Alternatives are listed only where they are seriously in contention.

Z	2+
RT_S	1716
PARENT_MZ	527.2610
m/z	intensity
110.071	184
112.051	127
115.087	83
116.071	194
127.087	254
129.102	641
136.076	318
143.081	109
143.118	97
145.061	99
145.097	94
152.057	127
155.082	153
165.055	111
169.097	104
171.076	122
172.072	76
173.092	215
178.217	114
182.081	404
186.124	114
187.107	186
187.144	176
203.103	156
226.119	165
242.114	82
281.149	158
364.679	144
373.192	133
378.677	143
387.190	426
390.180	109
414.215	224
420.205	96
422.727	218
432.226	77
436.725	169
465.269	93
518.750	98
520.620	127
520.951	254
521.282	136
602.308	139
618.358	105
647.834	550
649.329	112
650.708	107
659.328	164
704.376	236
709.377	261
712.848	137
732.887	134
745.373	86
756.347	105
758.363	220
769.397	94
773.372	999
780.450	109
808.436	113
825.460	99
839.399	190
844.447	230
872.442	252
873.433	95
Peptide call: VM[+15.9949]RAQGNVY
Est. probability: 0.99
Monoisotopic mass: 1052.5073 Da
Explained intensity: 34%
Bonds covered: 4 of 8
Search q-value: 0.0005
Observed mass: 1052.507 Da
Fragment assignments:
y1 182.081
y2 281.149
b5 602.308
b6 659.328
b7 773.372
b7^2 387.190
b8 872.442
b8^2 436.725
b7-CH4SO 709.377
b7-NH3 756.347
b7-NH3^2 378.677
a7 745.373
a8 844.447
prec-NH3^2 518.750
imm Y 136.076

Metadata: Sample origin: Homo sapiens. Experimental condition: extract: HLA-I bound peptides (immunoprecipitation). Keep in mind that nobody digested this sample with a protease before measuring it. Fragmentation by HCD; spectra measured on Orbitrap Fusion Lumos.